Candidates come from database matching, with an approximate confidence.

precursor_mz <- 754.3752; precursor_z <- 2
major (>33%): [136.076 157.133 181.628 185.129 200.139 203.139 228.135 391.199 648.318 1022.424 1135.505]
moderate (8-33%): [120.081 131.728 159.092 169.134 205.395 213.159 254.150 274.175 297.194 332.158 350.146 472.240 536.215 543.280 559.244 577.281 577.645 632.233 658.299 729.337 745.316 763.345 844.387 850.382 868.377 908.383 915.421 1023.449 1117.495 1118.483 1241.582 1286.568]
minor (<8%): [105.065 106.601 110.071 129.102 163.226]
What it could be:
#1 NLYWADSGDLVAIA (near certain)
Modifications: none; Chemical formula: C69H102N16O22; Precursor neutral mass: 1506.736 Da; Residues whose order the peaks leave open: N1-L2, G8-D9, I13-A14
Peak identities: 203.139 is y2; 274.175 is y3; 228.135 is b2; 391.199 is b3; 577.281 is b4; 648.318 is b5; 763.345 is b6; 850.382 is b7; 1022.424 is b9; 1135.505 is b10; 185.129 is y2-H2O; 1117.495 is b10-H2O; 1118.483 is b10-NH3; 200.139 is a2; 213.159 is internal-LV; 536.215 is internal-YWAD; 136.076 is imm. Y; 159.092 is imm. W

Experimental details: Source species: Arabidopsis thaliana. Recorded for this sample: genotype: DCS2 overexpression (YFP tag); treatment: immunoprecipitation bait DCS2 (YFP tag). The peptides result from digestion with trypsin. Instrument = Orbitrap Fusion; fragmentation = HCD.